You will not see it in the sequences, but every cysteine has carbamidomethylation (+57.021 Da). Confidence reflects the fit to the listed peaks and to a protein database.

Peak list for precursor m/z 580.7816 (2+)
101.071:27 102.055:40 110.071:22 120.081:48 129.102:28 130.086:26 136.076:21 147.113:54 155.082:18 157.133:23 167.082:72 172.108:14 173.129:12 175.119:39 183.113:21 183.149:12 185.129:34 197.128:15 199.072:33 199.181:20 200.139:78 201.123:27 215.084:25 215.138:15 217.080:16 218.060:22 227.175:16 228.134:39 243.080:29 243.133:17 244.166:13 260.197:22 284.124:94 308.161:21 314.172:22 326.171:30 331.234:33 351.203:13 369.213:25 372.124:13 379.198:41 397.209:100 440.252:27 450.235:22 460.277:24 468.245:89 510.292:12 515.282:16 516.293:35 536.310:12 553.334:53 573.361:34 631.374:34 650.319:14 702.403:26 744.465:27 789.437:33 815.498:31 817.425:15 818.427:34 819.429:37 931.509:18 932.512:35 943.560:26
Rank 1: (-17.03)-QMESELEALK
Confidence in the match: high
Bonds covered: 8 of 9
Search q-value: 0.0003
Organism: Homo sapiens
Order taken from the database: Q1-M2
Labelled peaks: Imm-Q = 101.071, Imm-E = 102.055, y1-18 = 129.102, y1-17 = 130.086, y1 = 147.113, a2 = 215.084, b2 = 243.080, y2 = 260.197, y3 = 331.234, b3 = 372.124, y4 = 460.277, y5 = 573.361, y6 = 702.403, y7 = 789.437

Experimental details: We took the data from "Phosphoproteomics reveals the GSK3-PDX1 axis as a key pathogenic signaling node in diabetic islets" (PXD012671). The study's record names Homo sapiens and Mus musculus. The sample: material: pancreatic islets. The digestion used trypsin. Fragmentation: HCD; instrument: Q Exactive.